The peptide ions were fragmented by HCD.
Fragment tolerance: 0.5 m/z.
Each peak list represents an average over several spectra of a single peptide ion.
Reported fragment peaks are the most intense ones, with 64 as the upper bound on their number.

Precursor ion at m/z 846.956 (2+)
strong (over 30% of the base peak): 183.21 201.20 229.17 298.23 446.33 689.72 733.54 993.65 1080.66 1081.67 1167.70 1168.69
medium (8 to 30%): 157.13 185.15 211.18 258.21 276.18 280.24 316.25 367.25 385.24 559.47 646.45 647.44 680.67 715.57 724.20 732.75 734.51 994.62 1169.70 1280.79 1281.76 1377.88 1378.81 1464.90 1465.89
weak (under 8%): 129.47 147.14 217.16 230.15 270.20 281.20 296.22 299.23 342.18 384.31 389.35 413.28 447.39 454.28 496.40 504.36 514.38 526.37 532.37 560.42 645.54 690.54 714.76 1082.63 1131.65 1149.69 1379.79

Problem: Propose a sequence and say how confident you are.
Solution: VESPLSSFLSSLGLEK
Confidence in the match: near certain

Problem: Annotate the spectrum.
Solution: 147.14: y1; 276.18: y2; 389.35: y3; 446.33: y4; 559.47: y5; 646.45: y6; 733.54: y7; 993.65: y9; 1080.66: y10; 1167.70: y11; 1280.79: y12; 1377.88: y13; 689.72: y13²⁺; 1464.90: y14; 229.17: b2; 316.25: b3; 413.28: b4; 526.37: b5; 258.21: y2-H2O; 715.57: y7-H2O; 1149.69: y11-H2O; 680.67: y13-H2O²⁺; 724.20: y14-H2O²⁺; 211.18: b2-H2O; 298.23: b3-H2O; 201.20: a2; 385.24: a4; 447.39: y4 M+1; 560.42: y5 M+1; 647.44: y6 M+1; 734.51: y7 M+1; 994.62: y9 M+1; 1081.67: y10 M+1; 1168.69: y11 M+1; 1281.76: y12 M+1; 1378.81: y13 M+1; 1465.89: y14 M+1